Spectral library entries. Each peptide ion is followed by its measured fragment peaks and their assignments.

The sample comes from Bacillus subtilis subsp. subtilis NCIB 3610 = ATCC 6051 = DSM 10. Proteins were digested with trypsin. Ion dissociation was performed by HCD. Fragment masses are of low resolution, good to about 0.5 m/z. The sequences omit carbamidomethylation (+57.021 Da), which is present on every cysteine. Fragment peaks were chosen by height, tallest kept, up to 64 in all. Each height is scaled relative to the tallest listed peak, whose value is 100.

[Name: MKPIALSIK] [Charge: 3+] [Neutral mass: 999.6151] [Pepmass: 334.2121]
(201.06,18)
(211.08,49)
(212.09,17)
(221.69,60)
(223.08,19)
(226.17,15)
(228.13,19)
(233.17,44)
(234.55,51)
(235.78,17)
(242.18,13)
(243.03,12)
(244.04,9)
(245.11,10)
(254.16,11)
(257.05,12)
(257.95,14)
(260.12,58) y2 or b2
(261.12,40)
(262.17,17)
(263.15,11)
(268.20,10)
(270.16,9)
(272.10,16)
(277.62,23)
(278.32,15)
(282.24,44)
(283.26,16)
(288.17,23)
(290.09,48)
(296.23,43)
(297.22,12)
(311.16,55)
(312.27,33)
(314.10,13)
(316.18,11)
(321.07,10)
(326.22,11)
(329.19,11) a3 or y3-H2O
(337.20,12)
(339.13,19) b3-H2O
(347.26,100) y3
(348.24,34)
(357.13,10) b3
(367.18,33)
(368.16,11)
(382.13,10)
(399.17,12)
(408.16,26)
(410.22,20)
(411.29,9)
(417.19,12)
(438.30,22)
(442.19,20)
(460.18,56) y4
(461.21,31)
(521.17,11)
(524.35,11)
(525.30,9)
(531.28,35) y5
(532.38,18)
(555.32,13)
(741.30,18) b7 or y7
(742.37,10)
Chance of being right: 99%

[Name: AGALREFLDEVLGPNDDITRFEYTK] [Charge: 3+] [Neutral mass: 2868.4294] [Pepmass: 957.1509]
(212.14,35)
(242.08,38)
(245.16,42)
(248.16,58) y2
(249.04,37)
(259.23,38)
(260.09,38)
(270.19,37)
(272.23,40)
(302.20,61)
(405.14,34)
(407.19,39)
(411.06,45) y3
(412.14,38)
(422.95,60)
(423.89,38)
(430.26,33)
(439.14,37)
(442.04,43)
(457.93,43)
(468.13,37)
(470.27,32)
(487.15,41)
(500.21,36)
(528.85,43)
(529.91,49)
(537.44,35)
(552.25,67)
(581.17,35)
(587.05,55)
(625.59,33)
(639.03,39)
(656.35,34)
(686.19,38) b13(2+)
(741.76,38)
(750.29,96) y12(2+)
(770.28,39)
(778.61,76) y13(2+)
(779.48,43)
(814.23,36)
(827.13,34)
(835.11,40) y14(2+)
(835.76,43)
(844.16,50)
(845.34,100)
(846.50,55)
(858.31,35) b8
(886.59,33)
(902.52,37)
(939.68,52)
(945.76,49)
(973.53,92) b9
(974.34,49) b9 isotope
(975.26,72)
(999.27,34)
(1073.68,32)
(1092.45,38)
(1093.53,38)
(1102.47,100) b10
(1103.47,100)
(1104.42,58)
(1174.61,42)
(1189.41,37)
(1190.58,40)
Chance of being right: 99%

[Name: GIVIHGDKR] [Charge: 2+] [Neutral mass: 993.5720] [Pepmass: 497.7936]
(213.20,2)
(223.14,3)
(225.14,10)
(226.17,2)
(234.17,2)
(244.18,4)
(251.14,6)
(258.17,2)
(269.25,2)
(270.08,41) b3
(271.12,7)
(286.18,3) y2-NH3
(303.26,100) y2
(304.23,11)
(306.78,42) y5(2+)
(307.51,2)
(310.10,13)
(311.25,2)
(327.15,2)
(328.28,3)
(345.83,4)
(350.27,4)
(355.02,5)
(362.25,2)
(363.31,34) y6(2+)
(376.73,2)
(383.14,6) b4
(384.14,3)
(384.95,2)
(399.18,3)
(412.91,39) y7(2+)
(418.13,4) y3
(419.51,2)
(423.15,8)
(432.34,2)
(438.08,4)
(452.21,3)
(453.14,3)
(454.31,2)
(462.22,2)
(469.50,4)
(470.32,3)
(475.17,35) y4
(476.18,6) y4 isotope
(480.24,18)
(481.17,3)
(489.02,12) parent-H2O(2+)
(490.20,2)
(492.28,6) a5
(520.25,11) b5
(521.19,2) b5 isotope
(522.15,5)
(551.48,2)
(577.21,2) b6
(578.15,2)
(612.22,67) y5
(613.31,14) y5 isotope
(692.33,22) b7
(693.26,9) b7 isotope
(725.39,36) y6
(726.35,9) y6 isotope
(820.41,2) b8
(824.45,18) y7
(825.49,4) y7 isotope
Chance of being right: 99%

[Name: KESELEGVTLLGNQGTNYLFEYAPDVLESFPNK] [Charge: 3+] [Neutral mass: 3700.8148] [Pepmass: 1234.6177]
(212.14,8)
(213.08,16)
(243.15,11)
(258.17,9) b2
(261.12,11) y2
(277.14,19)
(284.15,10)
(312.09,21)
(340.22,8)
(341.22,9)
(357.41,9)
(358.21,73) y3
(359.16,18) y3 isotope
(425.26,8)
(440.17,10)
(441.15,9)
(474.20,8) b4
(505.14,23) y4
(506.30,10) y4 isotope
(554.19,21)
(555.12,13)
(573.57,18)
(587.28,17) b5
(592.24,28) y5
(593.19,13) y5 isotope
(613.40,9)
(641.25,11)
(716.26,21) b6
(717.26,14)
(718.21,9)
(721.20,18) y6
(722.27,12)
(735.17,10)
(770.34,13)
(773.42,10) b7
(788.28,10)
(820.55,9)
(831.25,8)
(834.36,19) y7
(835.33,12) y7 isotope
(841.56,8)
(844.47,11)
(872.32,41) b8
(873.34,22) b8 isotope
(874.45,9)
(877.30,8)
(933.56,15) y8
(934.85,8)
(944.59,10)
(956.02,8)
(959.09,14)
(967.61,22) b18(2+)
(968.33,14)
(968.94,9)
(973.31,16) b9
(974.65,16)
(1024.80,11)
(1069.50,9) b10-NH3
(1086.46,22) b10
(1087.53,15) b10 isotope
(1145.48,100) y10
(1146.54,82) y10 isotope
(1147.74,38)
(1199.61,32) b11
Chance of being right: 99%

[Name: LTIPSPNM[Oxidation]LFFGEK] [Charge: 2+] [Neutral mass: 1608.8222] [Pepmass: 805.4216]
(201.08,16)
(203.13,7)
(211.08,7)
(212.12,8)
(215.15,37) b2
(218.04,7)
(227.02,8)
(228.10,7)
(229.16,23)
(230.19,7)
(245.20,7)
(249.13,8)
(261.19,7)
(272.10,7)
(282.00,7)
(283.11,7)
(310.11,32) b3-H2O
(315.19,13) y3-H2O
(329.18,7)
(333.15,14) y3
(347.15,7)
(359.21,8)
(360.18,29)
(381.17,7)
(417.28,10)
(418.26,16)
(431.12,30)
(480.20,16) y4
(488.35,8)
(503.32,7)
(517.82,17)
(530.10,7)
(531.22,8)
(541.40,9)
(544.14,7)
(549.88,86) y9(2+)
(584.13,7)
(591.29,8) b6-H2O
(593.22,21) y10(2+)
(608.97,7)
(609.95,11)
(619.44,11)
(627.14,15)
(632.85,7) y11-H2O(2+)
(641.87,100) y11(2+)
(656.09,12)
(698.25,16) y12(2+)
(704.32,8)
(706.17,8)
(740.32,9) y6
(761.16,7)
(777.09,8)
(787.22,25)
(887.47,9) y7
(917.44,26)
(1034.43,17)
(1035.29,11)
(1080.46,26) y9-H2O
(1081.49,18)
(1098.51,30) y9
(1099.59,10) y9 isotope
(1121.52,11)
(1179.73,14)
(1185.57,17) y10
Chance of being right: 99%

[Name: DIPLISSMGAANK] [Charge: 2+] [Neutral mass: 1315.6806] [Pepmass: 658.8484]
(201.14,52) a2
(202.09,9)
(207.12,9)
(211.16,89) b2-H2O
(215.15,10)
(217.04,8)
(219.13,28)
(220.15,12)
(227.25,11)
(228.15,8)
(229.12,16) b2
(233.14,11)
(235.10,41)
(236.10,21)
(244.04,10) y2-NH3
(251.22,13)
(261.19,24) y2
(265.07,32)
(266.08,26)
(275.13,17)
(276.06,14)
(293.20,62)
(294.19,50)
(296.22,8) y6(2+)
(324.16,19)
(325.14,7)
(326.16,16) b3
(332.42,17)
(344.15,9)
(348.16,10)
(349.05,10)
(366.15,22)
(367.19,28)
(383.30,11) y8(2+)
(393.28,13)
(395.08,10)
(411.41,15)
(422.08,11)
(423.14,19)
(439.14,11) b4
(440.15,13)
(441.16,19)
(460.13,15) y5
(492.09,14)
(498.09,8)
(509.22,9)
(510.18,24)
(516.18,8)
(528.07,14)
(544.84,100) y11(2+)
(546.08,8)
(558.04,8)
(591.21,10) y6
(623.20,10)
(641.18,14)
(678.19,20) y7
(704.39,9)
(705.41,8)
(765.26,80) y8
(766.38,19) y8 isotope
(878.60,96) y9
(991.49,21) y10
(1088.53,27) y11
(1089.54,10) y11 isotope
Chance of being right: 99%